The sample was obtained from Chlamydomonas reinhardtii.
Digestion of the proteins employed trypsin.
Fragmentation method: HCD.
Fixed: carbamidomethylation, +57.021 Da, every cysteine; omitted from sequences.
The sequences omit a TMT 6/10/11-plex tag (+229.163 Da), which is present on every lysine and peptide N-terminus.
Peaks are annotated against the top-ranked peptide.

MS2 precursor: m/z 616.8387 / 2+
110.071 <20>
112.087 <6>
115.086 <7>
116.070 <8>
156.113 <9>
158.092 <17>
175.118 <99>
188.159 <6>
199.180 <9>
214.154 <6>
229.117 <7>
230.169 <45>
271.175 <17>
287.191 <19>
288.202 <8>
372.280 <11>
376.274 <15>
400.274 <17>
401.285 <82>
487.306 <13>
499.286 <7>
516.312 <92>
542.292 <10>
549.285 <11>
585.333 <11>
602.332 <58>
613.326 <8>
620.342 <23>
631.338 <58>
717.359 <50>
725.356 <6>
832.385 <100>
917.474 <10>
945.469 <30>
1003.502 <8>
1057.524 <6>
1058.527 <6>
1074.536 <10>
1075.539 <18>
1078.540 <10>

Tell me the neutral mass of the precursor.
1231.663 Da. Working: subtract the proton mass 1.00728 from the m/z, then multiply by 2.

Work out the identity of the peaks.
mz,ion
175.118,y1
288.202,y2
401.285,y3
516.312,y4
631.338,y5
287.191,b1
400.274,b2
487.306,b3
602.332,b4
717.359,b5
832.385,b6
945.469,b7
158.092,y1-NH3
271.175,y2-NH3
499.286,y4-NH3
613.326,y5-H2O
372.280,a2
917.474,a7
229.117,int DL
112.087,immonium R-NH3
230.169,intact tag

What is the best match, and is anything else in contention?
1. GLSDN[Deamidated]DLIR (0.99)

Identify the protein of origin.
cGMP-dependent protein kinase (CPKG1, Q695H0), residues 305 to 313.

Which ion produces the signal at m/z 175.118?
m/z 175.118 is identified as y1, representing the last residue (R), charge 1+.

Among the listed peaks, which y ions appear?
y1, y2, y3, y4 and y5.

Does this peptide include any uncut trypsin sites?
No, none.